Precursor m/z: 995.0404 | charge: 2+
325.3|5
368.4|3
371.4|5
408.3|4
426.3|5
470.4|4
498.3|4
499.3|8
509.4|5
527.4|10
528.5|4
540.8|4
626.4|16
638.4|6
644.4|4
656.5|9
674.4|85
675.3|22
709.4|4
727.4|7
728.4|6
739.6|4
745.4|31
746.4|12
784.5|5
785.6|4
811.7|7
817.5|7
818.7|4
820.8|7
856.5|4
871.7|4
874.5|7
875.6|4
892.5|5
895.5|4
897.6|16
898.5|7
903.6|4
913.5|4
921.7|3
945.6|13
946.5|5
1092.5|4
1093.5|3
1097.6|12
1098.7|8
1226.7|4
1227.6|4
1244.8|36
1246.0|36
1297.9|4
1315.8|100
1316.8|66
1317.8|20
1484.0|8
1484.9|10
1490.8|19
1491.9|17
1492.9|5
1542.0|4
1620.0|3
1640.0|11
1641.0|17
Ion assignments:
674.4 y7+
745.4 y8+ +A
892.5 y9+ +F
1092.5 y11+ +VT
1490.8 y15+
371.4 b4+
499.3 b5+ +K
784.5 b8+ +PGM
897.6 b9+ +I
1097.6 b11+ +VT
1244.8 b12+ +F
1315.8 b13+ +A
1484.0 b15+ +PA
1640.0 b17+ +GV
656.5 y7-H2O+
727.4 y8-H2O+
874.5 y9-H2O+
1226.7 b12-H2O+
1297.9 b13-H2O+
675.3 y7+ isotope
746.4 y8+ isotope
875.6 y9-H2O+ isotope
898.5 b9+ isotope
1093.5 y11+ isotope
1098.7 b11+ isotope
1227.6 b12-H2O+ isotope
1316.8 b13+ isotope
1491.9 y15+ isotope
ID: TGVIKPGMIVTFAPAGVTTE
Certainty: very strong
Other candidates: -
Modified residues: none
Chemical formula: C90H149N21O27S
Explained intensity: 67%
Bonds covered: 9 of 19
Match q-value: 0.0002
Order not fixed by the main ion series: T1-I4, P6-M8, V10-T11, P14-A15, G16-V17, T18-E20

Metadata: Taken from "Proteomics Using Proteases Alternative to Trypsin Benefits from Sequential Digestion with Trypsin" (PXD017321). Sample: Schizosaccharomyces pombe OY26. Conditions of this sample: strain: oy26; material: whole cell lysate; extract: in-gel digest with GluC. Protein digestion was performed with Glu-C. Fragmentation by CID; spectra measured on LTQ Orbitrap Elite. Fragment m/z values are accurate only to about 0.5.